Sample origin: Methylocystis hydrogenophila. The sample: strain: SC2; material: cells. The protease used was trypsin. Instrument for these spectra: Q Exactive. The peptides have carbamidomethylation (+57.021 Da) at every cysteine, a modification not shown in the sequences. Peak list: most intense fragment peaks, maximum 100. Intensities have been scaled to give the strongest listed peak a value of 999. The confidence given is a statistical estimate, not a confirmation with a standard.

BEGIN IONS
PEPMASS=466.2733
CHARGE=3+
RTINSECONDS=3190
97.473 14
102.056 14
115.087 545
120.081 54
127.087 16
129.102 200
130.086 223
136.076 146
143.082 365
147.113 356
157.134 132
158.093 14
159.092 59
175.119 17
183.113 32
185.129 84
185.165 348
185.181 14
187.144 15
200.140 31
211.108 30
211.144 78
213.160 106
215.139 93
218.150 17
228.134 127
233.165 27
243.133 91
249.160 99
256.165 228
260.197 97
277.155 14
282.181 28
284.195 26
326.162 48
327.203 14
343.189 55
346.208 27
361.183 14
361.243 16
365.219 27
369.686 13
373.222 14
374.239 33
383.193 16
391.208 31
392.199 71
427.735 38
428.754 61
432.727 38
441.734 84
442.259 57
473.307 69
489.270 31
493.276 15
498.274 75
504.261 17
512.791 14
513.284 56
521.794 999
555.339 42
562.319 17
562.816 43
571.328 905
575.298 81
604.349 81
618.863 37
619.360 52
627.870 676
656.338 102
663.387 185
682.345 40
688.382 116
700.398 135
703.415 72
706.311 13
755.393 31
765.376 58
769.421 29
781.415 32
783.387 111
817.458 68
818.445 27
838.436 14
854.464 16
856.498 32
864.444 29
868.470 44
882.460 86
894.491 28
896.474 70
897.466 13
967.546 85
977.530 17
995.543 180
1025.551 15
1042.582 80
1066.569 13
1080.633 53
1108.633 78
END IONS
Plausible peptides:
  AALVWRPQNTIK [99%]
Modifications: none | Calculated mass: 1395.7987 Da | Precursor error: -0.4 ppm | Observed mass: 1395.798 Da | Stretches of unproven order: P7-N9
Marked peaks: 521.794 = y8++; 571.328 = y9++; 627.870 = y10++; 115.087 = a2+; 143.082 = b2+; 147.113 = y1+; 185.165 = int LV-CO; 256.165 = b3+; 130.086 = y1-NH3+; 129.102 = y1-H2O+; 663.387 = y11++; 700.398 = y6+; 157.134 = int AL-CO; 213.160 = int LV; 260.197 = y2+; 215.139 = int TI; 185.129 = int AL; 1042.582 = y8+; 428.754 = y7++; 159.092 = Imm-W; 442.259 = int VWR; 513.284 = y8-NH3++; 343.189 = int WR; 619.360 = y10-NH3++; 562.816 = y9-NH3++; 555.339 = int LVWR; 618.863 = y10-H2O++; 856.498 = y7+; 284.195 = int ALV; 562.319 = y9-H2O++; 361.243 = y3+; 1025.551 = y8-NH3+; 187.144 = int TI-CO; 512.791 = y8-H2O++